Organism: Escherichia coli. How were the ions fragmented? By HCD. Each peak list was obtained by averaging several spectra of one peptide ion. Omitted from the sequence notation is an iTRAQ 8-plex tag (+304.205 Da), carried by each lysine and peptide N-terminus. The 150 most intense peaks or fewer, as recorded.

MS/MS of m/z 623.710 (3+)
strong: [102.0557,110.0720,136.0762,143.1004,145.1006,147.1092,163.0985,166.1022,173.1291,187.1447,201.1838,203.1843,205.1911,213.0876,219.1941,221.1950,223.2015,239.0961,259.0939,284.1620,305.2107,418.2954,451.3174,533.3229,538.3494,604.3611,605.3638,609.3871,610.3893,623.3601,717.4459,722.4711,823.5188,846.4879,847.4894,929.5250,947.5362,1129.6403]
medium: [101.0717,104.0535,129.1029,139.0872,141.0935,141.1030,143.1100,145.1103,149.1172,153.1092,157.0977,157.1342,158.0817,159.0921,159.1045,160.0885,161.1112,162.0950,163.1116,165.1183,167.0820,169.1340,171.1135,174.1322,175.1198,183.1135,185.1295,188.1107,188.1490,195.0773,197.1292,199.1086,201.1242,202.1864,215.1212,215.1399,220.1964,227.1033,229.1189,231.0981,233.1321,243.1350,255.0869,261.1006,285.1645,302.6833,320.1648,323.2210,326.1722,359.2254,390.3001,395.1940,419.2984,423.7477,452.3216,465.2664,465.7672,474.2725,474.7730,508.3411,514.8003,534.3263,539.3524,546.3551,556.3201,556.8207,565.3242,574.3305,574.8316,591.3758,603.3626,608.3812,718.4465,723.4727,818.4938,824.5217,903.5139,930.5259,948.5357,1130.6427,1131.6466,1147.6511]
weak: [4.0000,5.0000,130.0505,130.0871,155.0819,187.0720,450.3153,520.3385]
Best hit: IN(deam)ALETVTIASK (0.99)
Mods: deamidation on N2
Theoretical neutral mass: 1868.1080 Da
Intensity explained: 45%
Bonds covered: 11 of 11
Protein: Large ribosomal subunit protein bL9 (rplI, P0A7R1)
Protein positions: 72-83
Residues whose order the peaks leave open: none
Fragment matches:
451.3174 y1
538.3494 y2
609.3871 y3
722.4711 y4
823.5188 y5
418.2954 b1
533.3229 b2
604.3611 b3
717.4459 b4
846.4879 b5
947.5362 b6
1147.6511 b8
520.3385 y2-H2O
591.3758 y3-H2O
929.5250 b6-H2O
1129.6403 b8-H2O
390.3001 a1
818.4938 a5
102.0557 Imm-E
305.2107 intact tag
419.2984 b1 isotope
452.3216 y1 isotope
534.3263 b2 isotope
539.3524 y2 isotope
605.3638 b3 isotope
610.3893 y3 isotope
718.4465 b4 isotope
723.4727 y4 isotope
824.5217 y5 isotope
847.4894 b5 isotope
930.5259 b6-H2O isotope
948.5357 b6 isotope
1130.6427 b8-H2O isotope
1131.6466 b8-H2O 2nd isotope